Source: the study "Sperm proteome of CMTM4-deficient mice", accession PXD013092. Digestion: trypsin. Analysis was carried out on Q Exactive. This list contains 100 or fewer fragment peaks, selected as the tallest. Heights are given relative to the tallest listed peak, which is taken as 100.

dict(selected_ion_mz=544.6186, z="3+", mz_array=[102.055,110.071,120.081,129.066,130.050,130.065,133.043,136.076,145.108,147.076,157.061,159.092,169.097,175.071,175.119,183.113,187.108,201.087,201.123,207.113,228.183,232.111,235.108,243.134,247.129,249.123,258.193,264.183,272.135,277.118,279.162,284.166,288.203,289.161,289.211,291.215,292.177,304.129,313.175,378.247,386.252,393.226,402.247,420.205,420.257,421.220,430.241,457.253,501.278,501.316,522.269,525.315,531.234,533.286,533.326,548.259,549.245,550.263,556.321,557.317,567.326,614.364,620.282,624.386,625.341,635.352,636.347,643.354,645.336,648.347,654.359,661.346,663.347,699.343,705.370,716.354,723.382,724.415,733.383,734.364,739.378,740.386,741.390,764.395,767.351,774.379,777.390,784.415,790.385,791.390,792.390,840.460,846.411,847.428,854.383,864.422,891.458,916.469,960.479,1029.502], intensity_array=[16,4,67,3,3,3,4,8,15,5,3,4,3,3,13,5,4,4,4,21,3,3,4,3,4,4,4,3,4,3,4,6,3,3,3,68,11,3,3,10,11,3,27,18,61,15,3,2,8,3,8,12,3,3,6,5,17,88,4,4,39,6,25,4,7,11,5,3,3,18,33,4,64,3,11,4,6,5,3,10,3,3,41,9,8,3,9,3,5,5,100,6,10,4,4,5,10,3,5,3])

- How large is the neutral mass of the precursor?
  Subtract 1.00728 from the m/z and multiply the result by 3: 1630.834 Da.

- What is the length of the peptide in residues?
  A total of 11 residues.

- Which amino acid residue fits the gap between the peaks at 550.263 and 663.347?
  The gap equals 113.084 and corresponds to leucine or isoleucine (L/I), which has a residue mass of 113.084.

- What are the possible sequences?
  [iTRAQ4plex]-FEELEVSSFEK[iTRAQ4plex]
ID confidence: 99%
Close rivals: none

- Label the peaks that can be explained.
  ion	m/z
b5	792.390
b3	550.263
y1	291.215
F immonium	120.081
b4	663.347
y2	420.257
y5	741.390
y3	567.326
y4	654.359
y2-H2O	402.247
int(SF-CO)	207.113
E immonium	102.055
b2	421.220
whole tag	145.108
a4	635.352
b1	292.177
b6	891.458
a5	764.395
a3	522.269
y3^2+	284.166
y6	840.460
y5-H2O	723.382
b7-H2O	960.479
y4-H2O	636.347
int(SS-CO)	147.076
int(SF)	235.108
int(VS)	187.108
int(FE-CO)	249.123
int(VS-H2O)	169.097
b4-H2O	645.336
int(SS)	175.071
int(FE)	277.118
y8-NH3^2+	533.286
b5-H2O	774.379
a1	264.183
a2	393.226
int(SS-H2O)	157.061
int(EL)	243.134

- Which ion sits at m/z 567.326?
  The ion at m/z 567.326 is y3, corresponding to the last 3 residues (FEK), charge 1+.

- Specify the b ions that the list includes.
  b1, b2, b3, b4, b5 and b6.

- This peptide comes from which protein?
  3-ketodihydrosphingosine reductase (Kdsr, Q6GV12), residues 130 to 140.